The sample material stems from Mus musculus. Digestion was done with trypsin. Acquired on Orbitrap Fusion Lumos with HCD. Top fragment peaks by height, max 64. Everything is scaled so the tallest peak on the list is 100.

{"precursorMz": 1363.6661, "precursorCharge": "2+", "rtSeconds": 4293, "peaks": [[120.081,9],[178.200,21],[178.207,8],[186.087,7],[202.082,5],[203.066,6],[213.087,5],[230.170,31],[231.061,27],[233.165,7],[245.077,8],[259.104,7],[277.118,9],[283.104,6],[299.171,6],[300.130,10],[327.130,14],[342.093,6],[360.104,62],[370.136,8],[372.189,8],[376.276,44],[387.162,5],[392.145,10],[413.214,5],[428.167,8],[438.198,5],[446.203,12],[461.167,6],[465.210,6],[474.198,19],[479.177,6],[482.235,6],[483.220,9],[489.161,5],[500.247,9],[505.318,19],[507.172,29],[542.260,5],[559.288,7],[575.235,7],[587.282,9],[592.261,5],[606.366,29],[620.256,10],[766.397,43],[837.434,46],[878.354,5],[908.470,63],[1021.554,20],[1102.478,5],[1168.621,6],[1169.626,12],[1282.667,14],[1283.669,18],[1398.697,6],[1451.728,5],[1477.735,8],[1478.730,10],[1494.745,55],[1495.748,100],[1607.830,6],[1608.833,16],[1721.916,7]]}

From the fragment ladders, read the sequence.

Charge 2+ and m/z 1363.6661 put the neutral mass of the precursor at 2725.318 Da.

y-ion series, C-terminus onward, starting at 19.018 (water plus a proton):
y1 376.276: +357.258 = K(+229.16)
y2 505.318: +129.042 = E
y3 606.366: +101.048 = T
y4 766.397: +160.031 = C(+57.02)
y5 837.434: +71.037 = A
y6 908.470: +71.036 = A
y7 1021.554: +113.084 = L/I
y8 1168.621: +147.067 = F
y9 1282.667: +114.046 = N
y11 1494.745: +212.078 = a gap, perhaps D + P
y12 1607.830: +113.085 = L/I
Final y -> MH+: 1118.49 = residues not identified by this step

b ions, from the N-terminus, starting at a proton (1.007):
b2 231.061: +230.054 = tentatively D + D
b3 360.104: +129.043 = E
b4 507.172: +147.068 = F
b5 620.256: +113.084 = L/I
b? 878.354: +258.098 = tentatively E + E

b 878.354 plus y 1607.830 differs from the neutral mass plus two protons by 241.15 = a gap, perhaps L/I + Q

Sequence with mass gaps: <gap 230.054>EFL<gap 258.098><gap 241.15>L<gap 212.078>NFLAAC[Carbamidomethyl]TEK[TMT6plex]. Each L may be isoleucine.

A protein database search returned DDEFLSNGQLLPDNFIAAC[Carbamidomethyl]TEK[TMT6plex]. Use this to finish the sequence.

230.054 Da is DD, whose residues add up to 230.054.
258.098 Da is SNG, whose residues add up to 258.096.
241.15 Da is QL, whose residues add up to 241.143.
212.078 Da is PD, whose residues add up to 212.080.
Peptide mass: 2725.311 Da (calculated).

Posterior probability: 99%
Fragment assignments:
imm(F) 120.08
internal GQ 186.09
internal SN 202.08
a2 203.07
internal PD 213.09
cleaved tag 230.17
b2 231.06
internal DE 245.08
internal SNG 259.10
internal EF 277.12
internal GQL 299.17
internal NGQ 300.13
internal PDN 327.13
b3-H2O 342.09
b3 360.10
internal LSNG 372.19
y1 376.28
internal SNGQ 387.16
internal DEF 392.15
internal NGQL 413.21
internal PDNF 474.20
a4 479.18
b4-H2O 489.16
y2 505.32
b4 507.17
internal PDNFI 587.28
a5 592.26
y3 606.37
b5 620.26
y4 766.40
y5 837.43
b8 878.35
y6 908.47
y7 1021.55
b10-NH3 1102.48
y8 1168.62
y9 1282.67
y9 13C 1283.67
y11 1494.75
y11 13C 1495.75
y12 1607.83